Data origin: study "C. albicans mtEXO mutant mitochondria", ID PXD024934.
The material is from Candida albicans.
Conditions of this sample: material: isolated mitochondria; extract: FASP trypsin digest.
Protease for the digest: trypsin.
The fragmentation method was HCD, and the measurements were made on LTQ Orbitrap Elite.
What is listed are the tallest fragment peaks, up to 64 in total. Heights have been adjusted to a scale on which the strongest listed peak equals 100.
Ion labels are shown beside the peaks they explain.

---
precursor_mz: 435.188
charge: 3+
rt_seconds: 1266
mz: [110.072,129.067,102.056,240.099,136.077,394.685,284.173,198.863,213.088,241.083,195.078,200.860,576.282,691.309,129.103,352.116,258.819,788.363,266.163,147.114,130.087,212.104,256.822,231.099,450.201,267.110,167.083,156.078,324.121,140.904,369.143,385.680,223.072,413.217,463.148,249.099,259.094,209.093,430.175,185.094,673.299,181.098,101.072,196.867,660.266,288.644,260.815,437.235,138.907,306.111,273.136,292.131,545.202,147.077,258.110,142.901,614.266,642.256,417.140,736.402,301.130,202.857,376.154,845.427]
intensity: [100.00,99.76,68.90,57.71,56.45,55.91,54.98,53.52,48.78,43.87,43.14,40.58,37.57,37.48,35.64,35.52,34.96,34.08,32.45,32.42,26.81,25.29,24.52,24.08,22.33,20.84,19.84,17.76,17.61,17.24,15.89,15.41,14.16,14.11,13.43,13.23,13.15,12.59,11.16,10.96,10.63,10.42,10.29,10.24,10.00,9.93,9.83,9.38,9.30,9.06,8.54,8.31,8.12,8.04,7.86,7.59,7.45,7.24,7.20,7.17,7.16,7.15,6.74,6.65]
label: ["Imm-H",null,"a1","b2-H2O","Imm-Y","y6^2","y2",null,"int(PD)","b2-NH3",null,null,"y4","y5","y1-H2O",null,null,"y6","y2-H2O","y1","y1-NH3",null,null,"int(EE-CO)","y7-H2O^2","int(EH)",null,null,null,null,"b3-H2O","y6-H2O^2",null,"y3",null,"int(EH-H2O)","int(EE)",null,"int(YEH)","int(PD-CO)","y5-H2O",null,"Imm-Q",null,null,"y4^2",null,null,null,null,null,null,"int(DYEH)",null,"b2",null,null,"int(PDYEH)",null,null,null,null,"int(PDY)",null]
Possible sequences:
1) EQEEPDYEHK, 0.99
Modifications: none; Elemental formula: C55H78N14O23; Theoretical neutral mass: 1302.5364 Da; Bonds covered: 7 of 9; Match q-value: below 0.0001; Protein: Cytochrome b-c1 complex subunit 6, mitochondrial (QCR6, A0A1D8PJT8); Position in protein: 96-105; Organism: Candida albicans; Neutral mass: 1302.542 Da